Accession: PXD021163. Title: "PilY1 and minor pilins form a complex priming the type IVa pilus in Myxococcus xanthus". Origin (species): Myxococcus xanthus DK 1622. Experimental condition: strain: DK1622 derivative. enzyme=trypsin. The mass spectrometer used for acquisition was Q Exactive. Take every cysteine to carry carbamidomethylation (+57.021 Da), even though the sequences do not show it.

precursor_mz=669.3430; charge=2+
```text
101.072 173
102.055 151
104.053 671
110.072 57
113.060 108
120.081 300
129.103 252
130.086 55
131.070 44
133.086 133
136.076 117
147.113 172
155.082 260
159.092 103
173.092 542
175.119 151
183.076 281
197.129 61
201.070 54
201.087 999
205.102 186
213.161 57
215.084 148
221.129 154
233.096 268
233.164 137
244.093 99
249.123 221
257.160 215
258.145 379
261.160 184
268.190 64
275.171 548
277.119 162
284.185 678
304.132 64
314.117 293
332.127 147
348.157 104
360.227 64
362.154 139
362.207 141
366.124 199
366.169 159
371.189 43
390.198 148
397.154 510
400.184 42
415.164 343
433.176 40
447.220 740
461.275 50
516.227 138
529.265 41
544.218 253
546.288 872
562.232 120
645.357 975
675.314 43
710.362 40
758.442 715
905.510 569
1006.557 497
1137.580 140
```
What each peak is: 147.113 y1 +K | 275.171 y2 +Q | 390.198 y3 +D | 447.220 y4 +G | 546.288 y5 +V | 645.357 y6 +V | 758.442 y7 +I | 905.510 y8 +F | 1006.557 y9 +T | 201.087 b2 +EA | 332.127 b3 +M | 433.176 b4 +T | 129.103 y1-18 | 130.086 y1-17 | 257.160 y2-18 | 258.145 y2-17 | 529.265 y5-17 | 183.076 b2-18 | 314.117 b3-18 | 415.164 b4-18 | 562.232 b5-18 | 675.314 b6-18 | 102.055 a1 | 173.092 a2 | 304.132 a3 | 205.102 int MT-28 | 213.161 int IV | 215.084 int MT-18 | 221.129 int TF-28 | 233.096 int MT | 233.164 int FI-28 | 244.093 int DQ | 249.123 int TF | 261.160 int FI | 360.227 int FIV | 362.207 int TFI | 400.184 int VGDQ | 461.275 int TFIV | 101.072 Q immonium | 104.053 M immonium | 120.081 F immonium
Best hit: EAMTFIVVGDQK
Estimated probability: 99%
Monoisotopic mass: 1336.6697 Da | Precursor error: +1.3 ppm | Share of listed intensity explained: 76% | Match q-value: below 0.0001 | Species: Myxococcus xanthus | Measured neutral mass: 1336.671 Da